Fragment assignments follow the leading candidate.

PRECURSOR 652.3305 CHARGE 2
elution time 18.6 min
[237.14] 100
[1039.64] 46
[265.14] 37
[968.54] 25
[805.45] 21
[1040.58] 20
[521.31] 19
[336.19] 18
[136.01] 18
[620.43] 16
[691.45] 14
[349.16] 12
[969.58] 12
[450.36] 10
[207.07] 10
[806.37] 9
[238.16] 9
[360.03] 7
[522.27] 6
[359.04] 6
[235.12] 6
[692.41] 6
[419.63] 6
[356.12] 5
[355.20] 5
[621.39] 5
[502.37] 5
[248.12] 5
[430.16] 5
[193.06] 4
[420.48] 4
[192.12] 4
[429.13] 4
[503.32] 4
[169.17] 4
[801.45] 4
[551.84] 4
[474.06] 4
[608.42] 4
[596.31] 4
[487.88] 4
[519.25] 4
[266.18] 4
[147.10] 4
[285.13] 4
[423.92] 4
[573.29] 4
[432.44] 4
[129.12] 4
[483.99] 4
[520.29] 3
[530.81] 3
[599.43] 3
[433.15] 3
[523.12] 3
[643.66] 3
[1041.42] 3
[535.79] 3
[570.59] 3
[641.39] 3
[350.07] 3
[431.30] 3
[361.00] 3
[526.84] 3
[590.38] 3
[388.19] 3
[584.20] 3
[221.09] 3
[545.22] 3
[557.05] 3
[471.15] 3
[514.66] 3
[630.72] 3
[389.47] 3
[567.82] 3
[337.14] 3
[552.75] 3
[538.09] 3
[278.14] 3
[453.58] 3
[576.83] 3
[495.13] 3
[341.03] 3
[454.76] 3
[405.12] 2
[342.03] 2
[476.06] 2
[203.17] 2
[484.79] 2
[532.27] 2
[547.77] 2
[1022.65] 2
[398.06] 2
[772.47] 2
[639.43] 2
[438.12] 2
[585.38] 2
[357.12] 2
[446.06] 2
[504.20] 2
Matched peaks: y1 = 147.10, y3 = 349.16, y4 = 450.36, y5 = 521.31, y6 = 620.43, y7 = 691.45, y8 = 805.45, y9 = 968.54, y10 = 1039.64, b2 = 265.14, b3 = 336.19, y1-H2O = 129.12, b5-NH3 = 596.31, a2 = 237.14, immonium Y = 136.01, y3 13C = 350.07, y5 13C = 522.27, y6 13C = 621.39, y7 13C = 692.41, y8 13C = 806.37, y9 13C = 969.58, y10 13C = 1040.58
Proposed peptides:
1. TYAYNAVATTTK [0.99]
Mods: none
Elemental formula: C58H90N14O20
Calculated monoisotopic mass: 1302.6456 Da
Bonds covered: 9 of 11
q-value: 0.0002
Species: Ruminiclostridium cellulolyticum
Observed mass: 1302.646 Da
Residues the ladder does not order: T1-Y2

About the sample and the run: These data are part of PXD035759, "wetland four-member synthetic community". Recorded for this sample: organism: Ruminiclostridium cellulolyticum + Desulfovibrio vulgaris + Methanospirillum hungatei + Methanosaeta concilii; strain: H10 + Hildenborough + JF-1 + GP6; material: cells (quad-culture cell pellet); medium: modified VM medium with 10 g/L cellulose. Digestion was done with trypsin. These are HCD spectra acquired on LTQ Orbitrap Elite. Fragment masses are of low resolution, good to about 0.5 m/z.